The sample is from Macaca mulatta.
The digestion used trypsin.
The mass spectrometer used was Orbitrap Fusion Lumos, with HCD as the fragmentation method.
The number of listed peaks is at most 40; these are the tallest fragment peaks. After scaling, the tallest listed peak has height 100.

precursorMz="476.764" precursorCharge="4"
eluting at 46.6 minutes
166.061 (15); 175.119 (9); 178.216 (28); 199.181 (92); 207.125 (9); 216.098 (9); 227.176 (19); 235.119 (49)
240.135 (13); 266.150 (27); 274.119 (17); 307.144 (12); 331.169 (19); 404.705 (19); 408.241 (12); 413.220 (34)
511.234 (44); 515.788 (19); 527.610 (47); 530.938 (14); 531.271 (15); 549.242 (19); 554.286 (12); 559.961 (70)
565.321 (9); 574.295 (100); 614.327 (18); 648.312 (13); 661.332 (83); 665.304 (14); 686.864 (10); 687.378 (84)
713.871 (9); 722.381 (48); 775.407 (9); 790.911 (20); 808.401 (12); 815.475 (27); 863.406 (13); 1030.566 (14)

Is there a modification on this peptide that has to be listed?
Negative.

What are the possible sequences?
#1 LLPHANEVSQKIGENVR | 0.99

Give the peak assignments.
175.119 (y1); 574.295 (y5); 687.378 (y6); 815.475 (y7); 408.241 (y7++); 1030.566 (y9); 515.788 (y9++); 565.321 (y10++); 686.864 (y12++); 722.381 (y13++); 790.911 (y14++); 527.610 (y14+++); 559.961 (y15+++); 227.176 (b2); 775.407 (b7); 713.871 (y13-NH3++); 199.181 (a2); 207.125 (internal-PH-CO); 216.098 (internal-SQ); 235.119 (internal-PH); 549.242 (internal-PHANE); 648.312 (internal-PHANEV)